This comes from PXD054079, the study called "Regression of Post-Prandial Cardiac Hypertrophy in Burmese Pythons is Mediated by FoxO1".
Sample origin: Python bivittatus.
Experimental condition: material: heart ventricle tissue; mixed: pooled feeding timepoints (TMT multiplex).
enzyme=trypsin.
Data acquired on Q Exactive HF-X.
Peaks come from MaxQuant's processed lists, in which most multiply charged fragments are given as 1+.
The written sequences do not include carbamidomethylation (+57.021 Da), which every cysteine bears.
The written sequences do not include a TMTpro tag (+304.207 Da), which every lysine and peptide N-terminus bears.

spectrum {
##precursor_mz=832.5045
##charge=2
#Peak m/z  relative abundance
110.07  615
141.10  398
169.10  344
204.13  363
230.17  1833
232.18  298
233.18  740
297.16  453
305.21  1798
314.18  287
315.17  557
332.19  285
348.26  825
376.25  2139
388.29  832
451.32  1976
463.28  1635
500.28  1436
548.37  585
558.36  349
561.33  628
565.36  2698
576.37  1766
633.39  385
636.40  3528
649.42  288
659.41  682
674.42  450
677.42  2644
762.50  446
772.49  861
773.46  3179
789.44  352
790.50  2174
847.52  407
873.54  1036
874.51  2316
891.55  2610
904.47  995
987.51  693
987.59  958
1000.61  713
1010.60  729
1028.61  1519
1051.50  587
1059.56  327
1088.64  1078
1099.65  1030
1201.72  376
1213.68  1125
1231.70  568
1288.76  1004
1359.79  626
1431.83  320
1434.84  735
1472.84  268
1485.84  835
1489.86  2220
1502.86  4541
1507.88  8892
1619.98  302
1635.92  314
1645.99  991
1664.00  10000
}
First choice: ASLTLTHANK, probability 0.99
Calculated monoisotopic mass: 1662.9914 Da | Mass error: +1.8 ppm
Annotation: 110.07 [immonium H]; 305.21 [tag ion]; 348.26 [a1]; 376.25 [b1]; 451.32 [y1]; 463.28 [b2]; 548.37 [a3]; 558.36 [b3-H2O]; 565.36 [y2]; 576.37 [b3]; 636.40 [y3]; 649.42 [a4]; 659.41 [b4-H2O]; 677.42 [b4]; 762.50 [a5]; 772.49 [b5-H2O]; 773.46 [y4]; 790.50 [b5]; 873.54 [b6-H2O]; 874.51 [y5]; 891.55 [b6]; 987.59 [y6]; 1000.61 [a7]; 1010.60 [b7-H2O]; 1028.61 [b7]; 1088.64 [y7]; 1099.65 [b8]; 1201.72 [y8]; 1213.68 [b9]; 1288.76 [y9]; 1664.00 [precursor]